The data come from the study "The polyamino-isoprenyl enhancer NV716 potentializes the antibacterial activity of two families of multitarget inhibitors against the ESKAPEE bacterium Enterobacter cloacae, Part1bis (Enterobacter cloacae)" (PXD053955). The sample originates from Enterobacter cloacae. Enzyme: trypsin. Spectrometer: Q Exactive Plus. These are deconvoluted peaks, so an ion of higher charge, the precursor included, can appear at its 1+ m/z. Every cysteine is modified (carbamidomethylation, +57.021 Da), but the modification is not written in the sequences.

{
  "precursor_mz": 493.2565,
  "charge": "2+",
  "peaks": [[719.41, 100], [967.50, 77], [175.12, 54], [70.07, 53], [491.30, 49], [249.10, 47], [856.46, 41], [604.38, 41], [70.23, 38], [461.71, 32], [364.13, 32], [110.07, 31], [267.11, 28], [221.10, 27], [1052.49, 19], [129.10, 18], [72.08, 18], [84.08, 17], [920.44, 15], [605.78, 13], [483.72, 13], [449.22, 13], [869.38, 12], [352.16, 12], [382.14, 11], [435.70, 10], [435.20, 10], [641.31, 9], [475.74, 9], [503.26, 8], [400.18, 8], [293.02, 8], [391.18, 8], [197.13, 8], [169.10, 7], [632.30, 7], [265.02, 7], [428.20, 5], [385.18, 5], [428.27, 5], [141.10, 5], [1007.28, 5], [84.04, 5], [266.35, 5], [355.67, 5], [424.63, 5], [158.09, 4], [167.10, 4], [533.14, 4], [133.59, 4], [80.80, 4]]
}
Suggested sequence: EHDISTKR 99%
Formula: C40H68N14O15
Calculated mass: 984.4989 Da
Matched intensity: 47%
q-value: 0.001
Species: Enterobacter cloacae
Stretches of unproven order: S5-K7
Assignments: 719.41 is y6, 175.12 is y1, 491.30 is y4, 249.10 is b2-H2O, 856.46 is y7, 604.38 is y5, 364.13 is b3-H2O, 110.07 is imm. H, 267.11 is b2, 84.08 is imm. K-NH3, 382.14 is b3, 84.04 is imm. E-H2O, 158.09 is y1-NH3